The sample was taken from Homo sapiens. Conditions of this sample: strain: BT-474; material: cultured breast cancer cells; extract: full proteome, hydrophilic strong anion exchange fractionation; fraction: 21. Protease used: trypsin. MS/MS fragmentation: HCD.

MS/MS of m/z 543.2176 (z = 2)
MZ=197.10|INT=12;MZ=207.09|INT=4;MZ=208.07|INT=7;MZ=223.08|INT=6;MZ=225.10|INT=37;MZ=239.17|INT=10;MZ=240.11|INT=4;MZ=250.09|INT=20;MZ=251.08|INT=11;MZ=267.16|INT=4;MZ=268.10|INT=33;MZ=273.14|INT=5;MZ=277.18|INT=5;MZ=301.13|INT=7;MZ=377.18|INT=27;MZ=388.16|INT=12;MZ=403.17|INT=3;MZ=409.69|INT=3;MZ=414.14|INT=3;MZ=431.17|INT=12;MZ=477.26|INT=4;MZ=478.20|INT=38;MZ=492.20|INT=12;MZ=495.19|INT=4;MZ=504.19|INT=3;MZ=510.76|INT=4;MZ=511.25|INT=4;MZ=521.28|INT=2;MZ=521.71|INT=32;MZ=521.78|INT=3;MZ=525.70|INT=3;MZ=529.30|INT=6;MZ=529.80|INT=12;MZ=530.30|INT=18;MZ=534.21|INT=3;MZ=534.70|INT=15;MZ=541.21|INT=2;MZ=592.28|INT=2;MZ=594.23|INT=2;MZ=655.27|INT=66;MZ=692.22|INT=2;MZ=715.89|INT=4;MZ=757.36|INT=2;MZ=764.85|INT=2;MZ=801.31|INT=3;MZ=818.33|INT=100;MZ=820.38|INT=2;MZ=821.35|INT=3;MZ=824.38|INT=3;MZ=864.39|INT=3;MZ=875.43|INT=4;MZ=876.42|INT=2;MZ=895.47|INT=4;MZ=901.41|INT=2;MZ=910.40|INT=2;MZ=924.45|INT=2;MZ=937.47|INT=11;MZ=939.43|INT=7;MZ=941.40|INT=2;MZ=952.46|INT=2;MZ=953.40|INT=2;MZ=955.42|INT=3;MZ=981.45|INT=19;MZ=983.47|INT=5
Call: (carb)-SHYYDSDR
Probability correct: 99%
Modified residues: carbamylation on the N-terminus
Calculated mass: 1084.4210 Da
Precursor mass error: -0.3 ppm
Cleavages seen: 5 of 7
Taxon: Homo sapiens
Neutral mass: 1084.421 Da
Stretches of unproven order: S6-R8
Annotation: y3 at 377.18; y4 at 492.20; y5 at 655.27; y6 at 818.33; y7 2+ at 478.20; b2 at 268.10; b3 at 431.17; b4 at 594.23; y6-NH3 at 801.31; b2-H2O at 250.09; a2 at 240.11; a3 at 403.17; prec-H2O 2+ at 534.21; prec-NH3 2+ at 534.70; int(HY-CO) at 273.14; int(HY) at 301.13